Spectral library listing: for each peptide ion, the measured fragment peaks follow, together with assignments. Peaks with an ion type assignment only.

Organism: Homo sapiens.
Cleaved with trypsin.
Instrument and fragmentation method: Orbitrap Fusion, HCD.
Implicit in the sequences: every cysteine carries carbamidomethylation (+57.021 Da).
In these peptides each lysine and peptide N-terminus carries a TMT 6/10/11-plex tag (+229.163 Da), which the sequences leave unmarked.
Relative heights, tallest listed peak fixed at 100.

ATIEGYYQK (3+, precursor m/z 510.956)
136.075 100 immonium Y
230.170 18 intact tag
244.158 3 y(2)-17^2
273.212 2 a(1)
292.128 1 internal YQ
301.206 6 b(1)
374.261 2 a(2)
376.275 32 y(1)
402.254 15 b(2)
486.326 2 y(2)-18
487.303 11 y(2)-17
497.324 1 b(3)-18
504.333 23 y(2)
515.338 13 b(3)
644.380 13 b(4)
667.396 11 y(3)
673.406 1 a(5)
701.402 32 b(5)
836.471 9 a(6)
864.467 8 b(6)
Assignment confidence: 99%